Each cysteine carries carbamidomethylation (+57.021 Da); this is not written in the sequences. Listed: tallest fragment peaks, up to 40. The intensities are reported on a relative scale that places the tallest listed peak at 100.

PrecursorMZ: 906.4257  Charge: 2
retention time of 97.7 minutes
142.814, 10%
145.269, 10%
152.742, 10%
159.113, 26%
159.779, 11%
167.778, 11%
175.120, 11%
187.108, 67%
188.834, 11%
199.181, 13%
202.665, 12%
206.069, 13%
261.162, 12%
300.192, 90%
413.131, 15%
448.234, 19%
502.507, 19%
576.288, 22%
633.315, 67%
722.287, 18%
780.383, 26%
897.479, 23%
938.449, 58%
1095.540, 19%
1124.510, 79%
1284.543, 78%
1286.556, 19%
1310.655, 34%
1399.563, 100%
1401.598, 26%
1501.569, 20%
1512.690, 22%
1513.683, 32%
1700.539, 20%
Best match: SVLLDCGEGTFGQLCR
Confidence: confident, 99%
Error: +1.5 ppm
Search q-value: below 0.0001
Organism: Mus musculus
Neutral mass: 1810.837 Da
Order not shown by the fragments: S1-V2, G7-E8, G9-T10, L14-C15
Fragment matches: 159.113 [a2], 175.120 [y1], 187.108 [b2], 300.192 [b3], 448.234 [y3], 576.288 [y4], 633.315 [y5], 780.383 [y6], 938.449 [y8], 1124.510 [y10], 1284.543 [y11], 1399.563 [y12]

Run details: This one is from Mus musculus. Sample details: strain: CT26; tumor type: colorectal cancer; extract: membrane-enriched fraction. Proteins were digested with trypsin. Instrument = Q Exactive; fragmentation = HCD.